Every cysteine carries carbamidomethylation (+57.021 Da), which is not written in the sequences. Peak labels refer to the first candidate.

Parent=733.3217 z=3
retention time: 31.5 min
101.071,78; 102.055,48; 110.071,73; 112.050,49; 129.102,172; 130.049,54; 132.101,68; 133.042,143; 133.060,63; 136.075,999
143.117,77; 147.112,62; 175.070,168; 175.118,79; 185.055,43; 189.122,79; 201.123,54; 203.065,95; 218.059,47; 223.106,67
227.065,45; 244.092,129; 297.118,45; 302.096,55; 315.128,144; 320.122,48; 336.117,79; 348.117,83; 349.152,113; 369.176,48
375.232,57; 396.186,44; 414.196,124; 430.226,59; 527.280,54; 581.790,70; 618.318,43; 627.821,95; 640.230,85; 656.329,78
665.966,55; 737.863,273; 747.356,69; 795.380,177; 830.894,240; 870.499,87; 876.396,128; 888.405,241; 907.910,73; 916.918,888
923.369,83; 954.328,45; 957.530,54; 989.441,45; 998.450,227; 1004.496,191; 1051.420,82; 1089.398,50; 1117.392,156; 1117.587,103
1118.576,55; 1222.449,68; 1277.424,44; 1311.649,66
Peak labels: 175.118 (y1), 375.232 (y3), 618.318 (y5), 747.356 (y6), 876.396 (y7), 1004.496 (y8), 1117.587 (y9), 627.821 (y10^2), 1311.649 (y11), 656.329 (y11^2), 737.863 (y12^2), 795.380 (y13^2), 830.894 (y14^2), 888.405 (y15^2), 916.918 (y16^2), 998.450 (y17^2), 665.966 (y17^3), 203.065 (b2), 907.910 (y16-H2O^2), 989.441 (y17-H2O^2), 185.055 (b2-H2O), 348.117 (b3-H2O), 175.070 (a2), 201.123 (internal SL), 244.092 (internal EN), 302.096 (internal DAD), 336.117 (internal YGD), 102.055 (imm E), 110.071 (imm H), 136.075 (imm Y)
Proposed peptide: DSYGDADYGHLKEENESLR
Match confidence: 0.99
Modifications: none
Precursor error: -5.8 ppm
Matched intensity: 66%
Bond coverage: 15 of 18
Neutral mass: 2196.943 Da
Order taken from the database: D1-S2, N15-E16, S17-L18

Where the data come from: The sample was taken from Actinia fragacea. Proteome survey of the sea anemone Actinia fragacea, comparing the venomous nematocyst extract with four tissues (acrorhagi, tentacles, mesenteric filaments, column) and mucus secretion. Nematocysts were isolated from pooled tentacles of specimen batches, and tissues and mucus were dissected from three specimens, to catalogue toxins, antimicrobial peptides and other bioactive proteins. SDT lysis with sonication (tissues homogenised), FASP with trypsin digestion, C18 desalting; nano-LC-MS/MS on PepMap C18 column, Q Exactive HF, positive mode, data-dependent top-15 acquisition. Conditions of this sample: extract: SDT buffer protein extract, trypsin digest. Digestion: trypsin. Data were collected with HCD fragmentation on Q Exactive HF.